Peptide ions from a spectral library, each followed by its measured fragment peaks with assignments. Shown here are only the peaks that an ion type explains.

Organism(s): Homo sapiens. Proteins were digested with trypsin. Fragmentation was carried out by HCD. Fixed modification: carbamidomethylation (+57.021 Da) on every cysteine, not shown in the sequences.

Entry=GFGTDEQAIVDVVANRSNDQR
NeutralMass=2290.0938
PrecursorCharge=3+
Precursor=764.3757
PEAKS
(102.056,93) = E immonium;
(120.081,1000) = F immonium;
(177.103,808) = a2;
(205.098,337) = b2;
(262.119,143) = b3;
(303.178,974) = y2;
(579.803,267) = y10^2;
(637.316,151) = y11^2;
(686.852,397) = y12^2;
(743.397,510) = y13^2;
(758.366,148) = precursor-H2O^3;
(778.913,833) = y14^2;
(834.429,215) = y15-NH3^2;
(842.941,394) = y15^2;
(898.451,90) = y16-H2O^2;
(956.456,108) = y17-NH3^2;
(964.976,488) = y17^2;
(1015.503,181) = y18^2;
(1044.012,574) = y19^2
//
Posterior probability: 0.99

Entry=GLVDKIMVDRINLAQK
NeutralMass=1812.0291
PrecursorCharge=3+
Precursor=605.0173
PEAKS
(101.071,113) = Q immonium;
(129.102,1000) = y1-H2O;
(130.086,274) = y1-NH3;
(143.118,862) = a2;
(147.113,251) = y1;
(171.113,302) = b2;
(244.129,219) = internal-DK;
(257.161,127) = y2-H2O;
(258.144,224) = y2-NH3;
(270.181,69) = b3;
(275.171,69) = y2;
(346.209,81) = y3;
(357.213,88) = internal-DKI;
(456.283,75) = internal-LVDK;
(594.332,115) = y10^2;
(626.386,77) = b6;
(650.873,122) = y11^2;
(677.878,80) = b12^2;
(714.921,68) = y12^2;
(772.437,85) = y13^2;
(957.549,58) = y8;
(1056.618,82) = y9;
(1187.658,132) = y10
//
Posterior probability: 0.99

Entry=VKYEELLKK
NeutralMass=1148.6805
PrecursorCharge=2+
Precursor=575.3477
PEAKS
(129.103,1000) = y1-H2O;
(130.087,82) = y1-NH3;
(147.113,137) = y1;
(211.145,26) = b2-NH3;
(228.171,244) = b2;
(242.187,24) = internal-LK;
(257.198,23) = y2-H2O;
(275.209,86) = y2;
(293.113,27) = internal-YE;
(388.293,41) = y3;
(391.234,59) = b3;
(422.156,25) = internal-YEE;
(501.377,50) = y4;
(525.815,90) = y8^2;
(535.240,46) = internal-YEEL;
(566.343,34) = precursor-H2O^2;
(566.844,47) = precursor-H2O^2 isotope;
(630.419,62) = y5;
(759.462,102) = y6;
(762.408,33) = b6;
(875.489,81) = b7;
(904.512,38) = y7-H2O;
(922.526,708) = y7;
(1003.580,55) = b8
//
Posterior probability: 0.99

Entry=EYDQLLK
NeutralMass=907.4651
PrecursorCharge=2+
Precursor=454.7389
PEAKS
(129.102,382) = y1-H2O;
(130.086,578) = y1-NH3;
(136.075,722) = Y immonium;
(147.113,992) = y1;
(242.186,86) = y2-H2O;
(244.092,641) = internal-DQ;
(260.196,655) = y2;
(265.117,313) = a2;
(275.102,409) = b2-H2O;
(357.177,301) = internal-DQL;
(373.281,385) = y3;
(390.128,511) = b3-H2O;
(407.155,349) = internal-YDQ;
(470.258,63) = internal-DQLL;
(483.327,71) = y4-H2O;
(484.312,429) = y4-NH3;
(501.337,246) = y4;
(518.187,393) = b4-H2O;
(599.340,273) = y5-NH3;
(616.365,1000) = y5;
(631.270,127) = b5-H2O;
(779.431,108) = y6
//
Posterior probability: 0.99

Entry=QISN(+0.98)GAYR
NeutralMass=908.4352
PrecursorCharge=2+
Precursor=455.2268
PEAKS
(175.120,72) = y1;
(214.156,228) = a2;
(224.140,69) = b2-H2O;
(225.126,39) = b2-NH3;
(242.151,94) = b2;
(312.158,126) = b3-NH3;
(325.649,37) = y6-H2O^2;
(334.656,340) = y6^2;
(338.186,140) = y2;
(409.221,40) = y3;
(426.205,66) = b4-H2O;
(446.223,1000) = precursor-H2O^2;
(466.248,234) = y4;
(581.273,236) = y5;
(650.302,57) = y6-H2O;
(668.305,642) = y6
//
Posterior probability: 0.99